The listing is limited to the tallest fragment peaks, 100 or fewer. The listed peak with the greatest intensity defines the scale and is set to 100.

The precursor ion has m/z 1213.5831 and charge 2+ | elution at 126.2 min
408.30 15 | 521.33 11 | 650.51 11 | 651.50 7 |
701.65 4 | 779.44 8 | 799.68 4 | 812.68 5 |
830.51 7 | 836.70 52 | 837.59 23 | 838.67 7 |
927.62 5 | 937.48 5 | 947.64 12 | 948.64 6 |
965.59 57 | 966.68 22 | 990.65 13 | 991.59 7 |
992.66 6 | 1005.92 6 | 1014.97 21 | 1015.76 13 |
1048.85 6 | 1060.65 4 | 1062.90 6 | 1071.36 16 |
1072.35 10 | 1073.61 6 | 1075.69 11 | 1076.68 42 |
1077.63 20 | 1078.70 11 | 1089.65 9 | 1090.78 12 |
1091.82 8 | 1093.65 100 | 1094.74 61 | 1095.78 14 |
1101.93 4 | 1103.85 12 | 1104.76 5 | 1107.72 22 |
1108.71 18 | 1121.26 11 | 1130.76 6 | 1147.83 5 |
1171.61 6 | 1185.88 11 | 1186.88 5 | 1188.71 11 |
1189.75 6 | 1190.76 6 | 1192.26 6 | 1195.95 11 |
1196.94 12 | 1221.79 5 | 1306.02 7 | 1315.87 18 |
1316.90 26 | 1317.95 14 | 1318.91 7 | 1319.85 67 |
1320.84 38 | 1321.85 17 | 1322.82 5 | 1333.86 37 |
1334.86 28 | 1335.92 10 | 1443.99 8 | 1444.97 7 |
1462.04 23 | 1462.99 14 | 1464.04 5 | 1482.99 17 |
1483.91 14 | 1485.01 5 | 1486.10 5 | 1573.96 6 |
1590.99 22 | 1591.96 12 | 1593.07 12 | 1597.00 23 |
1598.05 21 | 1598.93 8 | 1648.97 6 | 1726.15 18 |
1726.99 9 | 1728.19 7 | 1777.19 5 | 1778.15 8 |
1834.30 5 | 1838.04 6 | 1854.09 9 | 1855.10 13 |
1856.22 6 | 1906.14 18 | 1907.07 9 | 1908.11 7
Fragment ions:
y3 +TC[Carbamidomethyl]K: 408.30
y5 +EI: 650.51
y6 +E: 779.44
y7 +G: 836.70
y8 +E: 965.59
y9 +Q: 1093.65
y11 +LI: 1319.85
y12 +Y: 1482.99
y13 +N: 1597.00
y14 +E: 1726.15
y15 +Q: 1854.09
y17 2+ +LC[Propionamide]: 1071.36
b6: 701.65
b7 +E: 830.51
b9 +NY: 1107.72
b11 +LI: 1333.86
b12 +Q: 1462.04
b13 +E: 1590.99
b15 +GE: 1777.19
b16 +E: 1906.14
y8-H2O: 947.64
y9-H2O: 1075.69
y9-NH3: 1076.68
y10-H2O: 1188.71
b7-H2O: 812.68
b9-H2O: 1089.65
b9-NH3: 1090.78
b11-H2O: 1315.87
b11-NH3: 1316.90
b12-H2O: 1443.99
b13-NH3: 1573.96
y7 13C: 837.59
y8 13C: 966.68
y9-NH3 13C: 1077.63
b9-NH3 13C: 1091.82
y9 13C: 1094.74
b9 13C: 1108.71
b11-NH3 13C: 1317.95
y11 13C: 1320.84
b11 13C: 1334.86
b12 13C: 1462.99
y12 13C: 1483.91
b13 13C: 1591.96
y13 13C: 1598.05
y14 13C: 1726.99
b16 13C: 1907.07
Match: VSVLC[Propionamide]QENYLIQEGEEITC[Carbamidomethyl]K (confidence 0.70)

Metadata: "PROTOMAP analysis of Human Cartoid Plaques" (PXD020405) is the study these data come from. The sample originates from Homo sapiens. The digest was prepared with trypsin. Note that fragmentation was by CID. Fragment m/z values are accurate only to about 0.5.